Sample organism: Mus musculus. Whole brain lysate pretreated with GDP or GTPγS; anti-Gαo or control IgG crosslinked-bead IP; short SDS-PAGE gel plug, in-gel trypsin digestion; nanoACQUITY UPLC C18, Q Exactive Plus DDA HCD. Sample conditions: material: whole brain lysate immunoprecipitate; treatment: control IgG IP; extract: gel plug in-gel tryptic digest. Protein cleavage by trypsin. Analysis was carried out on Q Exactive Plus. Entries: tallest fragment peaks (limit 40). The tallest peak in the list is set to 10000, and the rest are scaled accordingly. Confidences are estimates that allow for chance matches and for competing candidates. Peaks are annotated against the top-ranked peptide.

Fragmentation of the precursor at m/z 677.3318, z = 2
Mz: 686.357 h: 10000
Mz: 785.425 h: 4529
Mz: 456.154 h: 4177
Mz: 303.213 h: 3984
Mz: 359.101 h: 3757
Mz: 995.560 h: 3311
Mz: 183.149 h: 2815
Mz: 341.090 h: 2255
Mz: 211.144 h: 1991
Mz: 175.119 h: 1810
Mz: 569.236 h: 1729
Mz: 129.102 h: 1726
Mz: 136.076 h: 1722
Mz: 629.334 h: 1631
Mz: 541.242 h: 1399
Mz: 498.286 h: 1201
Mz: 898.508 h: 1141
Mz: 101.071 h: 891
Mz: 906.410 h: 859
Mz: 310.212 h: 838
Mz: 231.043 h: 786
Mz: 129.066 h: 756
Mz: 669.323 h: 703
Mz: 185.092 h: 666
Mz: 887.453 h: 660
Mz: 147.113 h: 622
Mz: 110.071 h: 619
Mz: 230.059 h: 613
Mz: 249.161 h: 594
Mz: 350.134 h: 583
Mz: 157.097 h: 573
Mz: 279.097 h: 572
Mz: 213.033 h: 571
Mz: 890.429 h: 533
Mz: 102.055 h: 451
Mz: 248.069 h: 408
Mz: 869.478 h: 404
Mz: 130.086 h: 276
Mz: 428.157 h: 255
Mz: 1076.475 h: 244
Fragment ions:
y6	686.357
y7	785.425
b4	456.154
y2	303.213
b3	359.101
y9	995.560
PL-28 internal	183.149
b3-18	341.090
PL internal	211.144
y1	175.119
b5	569.236
VG-28 internal	129.102
y5	629.334
a5	541.242
y9^2	498.286
y8	898.508
imm(Q)	101.071
PLV internal	310.212
b2	231.043
y6-17	669.323
VG internal	157.097
b2-18	213.033
a4	428.157
Best match: C[+39.9949]SQPLVGPNDKR
Chance of being right: 75%
Other contenders: none